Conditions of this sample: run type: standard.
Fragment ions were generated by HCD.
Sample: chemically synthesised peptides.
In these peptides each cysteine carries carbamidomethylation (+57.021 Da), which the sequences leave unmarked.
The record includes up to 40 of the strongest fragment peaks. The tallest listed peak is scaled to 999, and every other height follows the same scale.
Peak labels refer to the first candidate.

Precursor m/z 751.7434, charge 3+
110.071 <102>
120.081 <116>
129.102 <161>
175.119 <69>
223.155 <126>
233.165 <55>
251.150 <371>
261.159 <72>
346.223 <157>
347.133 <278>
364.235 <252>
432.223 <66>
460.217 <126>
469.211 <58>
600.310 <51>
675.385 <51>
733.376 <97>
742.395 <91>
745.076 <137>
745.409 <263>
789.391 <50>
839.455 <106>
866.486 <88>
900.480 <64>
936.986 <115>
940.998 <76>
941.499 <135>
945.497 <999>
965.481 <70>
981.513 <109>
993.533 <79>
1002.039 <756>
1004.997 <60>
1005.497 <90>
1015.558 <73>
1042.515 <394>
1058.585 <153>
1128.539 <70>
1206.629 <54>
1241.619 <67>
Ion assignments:
mz,ion
175.119,y1
866.486,y7
981.513,y8
733.376,y12++
839.455,y14++
945.497,y16++
1002.039,y17++
1058.585,y18++
251.150,b2
364.235,b3
675.385,b6
1206.629,y10-NH3
936.986,y16-NH3++
993.533,y17-NH3++
346.223,b3-H2O
223.155,a2
233.165,FL-CO internal
261.159,FL internal
432.223,LFGN internal
110.071,immonium H
120.081,immonium F
Top candidate: HLIPDVLQNNKDFLFGNIR (0.99)
Precursor mass error: +0.8 ppm
Bond coverage: 9 of 18
Observed mass: 2252.208 Da